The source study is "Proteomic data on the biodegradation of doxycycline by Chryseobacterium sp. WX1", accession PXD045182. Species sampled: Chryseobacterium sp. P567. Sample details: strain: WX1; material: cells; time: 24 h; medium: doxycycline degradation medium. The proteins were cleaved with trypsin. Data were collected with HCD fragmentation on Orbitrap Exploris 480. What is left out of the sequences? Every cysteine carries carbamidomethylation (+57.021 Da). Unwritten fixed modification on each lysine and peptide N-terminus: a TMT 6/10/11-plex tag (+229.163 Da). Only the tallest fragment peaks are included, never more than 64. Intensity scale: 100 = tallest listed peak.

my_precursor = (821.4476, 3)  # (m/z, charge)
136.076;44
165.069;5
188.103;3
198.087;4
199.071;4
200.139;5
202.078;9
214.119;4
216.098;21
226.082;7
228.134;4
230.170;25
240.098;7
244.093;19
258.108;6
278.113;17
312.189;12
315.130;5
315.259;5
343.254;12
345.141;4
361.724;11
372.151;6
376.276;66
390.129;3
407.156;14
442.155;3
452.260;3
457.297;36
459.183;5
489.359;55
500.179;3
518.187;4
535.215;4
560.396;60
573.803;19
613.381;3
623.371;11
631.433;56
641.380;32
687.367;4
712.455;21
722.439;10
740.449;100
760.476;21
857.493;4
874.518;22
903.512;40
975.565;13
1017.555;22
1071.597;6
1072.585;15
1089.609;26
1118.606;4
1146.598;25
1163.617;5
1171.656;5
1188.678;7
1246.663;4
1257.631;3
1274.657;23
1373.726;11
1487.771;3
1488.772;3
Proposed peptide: INPSVYNEQVNTNEAALK
Estimated confidence: 0.99
Modifications: only the fixed ones | Chemical formula: C102[13C]8H178N26[15N]2O35 | Calculated mass: 2461.3218 Da | Cleavages seen: 16 of 17 | Precursor neutral mass: 2461.321 Da
Labelled peaks: y(1) at 376.28, y(2) at 489.36, y(3) at 560.40, y(4) at 631.43, y(5) at 760.48, y(6) at 874.52, y(7) at 975.57, y(8) at 1089.61, y(9) at 1188.68, b(1) at 343.25, b(2) at 457.30, b(4) at 641.38, b(5) at 740.45, b(6) at 903.51, b(7) at 1017.56, b(8) at 1146.60, b(9) at 1274.66, b(10) at 1373.73, b(11) at 1487.77, y(6)-NH3 at 857.49, y(8)-H2O at 1071.60, y(8)-NH3 at 1072.59, y(9)-NH3 at 1171.66, b(4)-H2O at 623.37, b(5)-H2O at 722.44, b(9)-NH3 at 1257.63, a(1) at 315.26, a(5) at 712.46, a(8) at 1118.61, a(9) at 1246.66, int NT-CO at 188.10, int NT-H2O at 198.09, int QV-CO at 200.14, int VN at 214.12, int NT at 216.10, int NE-H2O at 226.08, int QV at 228.13, int EQ-H2O at 240.10, int NE at 244.09, int EQ at 258.11, int YN at 278.11, int NEA at 315.13, int TNE at 345.14, int NEQ at 372.15, int YNE at 407.16, int NTNE at 459.18, int YNEQ at 535.22, imm Y at 136.08, tag ion at 230.17, b(11) iso1 at 1488.77